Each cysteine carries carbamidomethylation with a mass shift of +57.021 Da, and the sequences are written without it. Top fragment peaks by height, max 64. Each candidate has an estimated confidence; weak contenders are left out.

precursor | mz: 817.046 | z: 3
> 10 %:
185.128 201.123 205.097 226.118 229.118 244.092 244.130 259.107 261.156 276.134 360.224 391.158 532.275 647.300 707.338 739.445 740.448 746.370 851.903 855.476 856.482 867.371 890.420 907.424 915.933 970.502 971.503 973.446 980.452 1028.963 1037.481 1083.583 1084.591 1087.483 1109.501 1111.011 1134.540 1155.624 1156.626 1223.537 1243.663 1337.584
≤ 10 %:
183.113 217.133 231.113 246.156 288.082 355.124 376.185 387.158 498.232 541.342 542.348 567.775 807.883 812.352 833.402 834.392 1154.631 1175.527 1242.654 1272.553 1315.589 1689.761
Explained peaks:
ion	m/z
y2 +NK	261.156
y3 +V	360.224
y5 +GD	532.275
y6 +D	647.300
y7 +V	746.370
y8 +S	833.402
y9 +G	890.420
y10 +F	1037.481
y11 +P	1134.540
y11++	567.775
y16++	851.903
y17++ +Q	915.933
y18++ +D	973.446
y20++ +FQ	1111.011
y21++ +E	1175.527
b2 +VE	229.118
b3 +F	376.185
b11	1315.589
y2-NH3	244.130
y17-NH3++	907.424
y19-NH3++	1028.963
a2	201.123
int. FG	205.097
int. QD	244.092
int. FQ	276.134
int. DGD	288.082
int. FQD	391.158
int. PRDE	498.232
First choice: VEFQDQAPRDEPFGSVDGDVNK [0.99]
Monoisotopic mass: 2448.1193 Da; Intensity explained: 61%; Neutral mass: 2448.116 Da

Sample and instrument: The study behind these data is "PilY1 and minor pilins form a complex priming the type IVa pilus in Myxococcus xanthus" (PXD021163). The sample analysed here came from Myxococcus xanthus DK 1622. Experimental condition: strain: DK1622 derivative. The sample was digested using trypsin. The measurements were made on Q Exactive.